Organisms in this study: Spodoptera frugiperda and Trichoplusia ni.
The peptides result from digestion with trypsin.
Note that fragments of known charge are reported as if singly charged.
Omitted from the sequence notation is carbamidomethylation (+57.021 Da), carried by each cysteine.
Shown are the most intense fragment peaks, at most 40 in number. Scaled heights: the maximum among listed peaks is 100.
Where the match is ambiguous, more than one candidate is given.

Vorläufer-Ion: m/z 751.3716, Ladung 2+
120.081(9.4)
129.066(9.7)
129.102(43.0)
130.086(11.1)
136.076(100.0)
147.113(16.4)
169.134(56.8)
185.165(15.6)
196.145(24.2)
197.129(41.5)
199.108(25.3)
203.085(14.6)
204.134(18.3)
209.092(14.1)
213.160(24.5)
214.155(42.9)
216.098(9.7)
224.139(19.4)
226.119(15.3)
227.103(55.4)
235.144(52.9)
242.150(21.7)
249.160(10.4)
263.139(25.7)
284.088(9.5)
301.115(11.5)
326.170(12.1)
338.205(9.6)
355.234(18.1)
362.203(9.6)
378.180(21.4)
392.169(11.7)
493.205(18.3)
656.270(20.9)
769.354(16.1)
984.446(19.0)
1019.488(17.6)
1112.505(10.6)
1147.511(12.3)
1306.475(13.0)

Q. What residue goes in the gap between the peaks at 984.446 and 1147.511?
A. Delta = 163.065; match: tyrosine (Y) (residue mass 163.063).

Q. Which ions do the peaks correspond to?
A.
129.102: y1-H2O
130.086: y1-NH3
136.076: imm Y
147.113: y1
214.155: a2
224.139: b2-H2O
242.150: b2
338.205: b3-NH3
355.234: b3
378.180: y3
493.205: y4
656.270: y5
769.354: y6
984.446: y8
1147.511: y9

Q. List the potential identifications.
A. QLLYSQLYDCAK (confidence 99%)

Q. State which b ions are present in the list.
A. b2 and b3.

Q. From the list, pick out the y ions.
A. y1, y3, y4, y5, y6, y8 and y9.